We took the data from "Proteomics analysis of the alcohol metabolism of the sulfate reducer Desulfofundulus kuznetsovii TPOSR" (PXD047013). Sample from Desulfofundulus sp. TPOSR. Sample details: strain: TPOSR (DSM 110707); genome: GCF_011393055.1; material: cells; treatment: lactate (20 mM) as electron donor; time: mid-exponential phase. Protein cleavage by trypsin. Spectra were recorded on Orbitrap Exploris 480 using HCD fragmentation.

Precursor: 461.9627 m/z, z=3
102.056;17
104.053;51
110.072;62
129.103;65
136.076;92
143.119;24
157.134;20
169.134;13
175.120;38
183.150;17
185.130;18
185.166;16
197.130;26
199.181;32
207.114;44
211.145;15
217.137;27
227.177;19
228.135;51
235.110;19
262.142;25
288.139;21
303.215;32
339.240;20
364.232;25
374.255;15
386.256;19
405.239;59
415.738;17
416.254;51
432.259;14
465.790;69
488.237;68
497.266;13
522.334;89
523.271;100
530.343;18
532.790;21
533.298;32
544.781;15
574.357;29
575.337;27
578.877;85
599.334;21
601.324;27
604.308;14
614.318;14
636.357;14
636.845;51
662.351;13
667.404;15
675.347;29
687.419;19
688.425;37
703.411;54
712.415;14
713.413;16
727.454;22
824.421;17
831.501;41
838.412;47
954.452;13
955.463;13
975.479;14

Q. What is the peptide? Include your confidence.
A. GGLLLVKETVKAR
Estimated confidence: confident

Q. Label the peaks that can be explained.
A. 102.056 is imm(E), 175.120 is y(1), 228.135 is b(3), 374.255 is y(3), 386.256 is y(10)^3, 416.254 is y(7)^2, 465.790 is y(8)^2, 522.334 is y(9)^2, 578.877 is y(10)^2, 703.411 is y(6), 831.501 is y(7)
Probably co-isolated: IALLHYADGEKR [z=3] - 185.130 is b(2), 303.215 is y(2), 432.259 is y(3), 604.308 is y(5), 675.347 is y(6), 838.412 is y(7)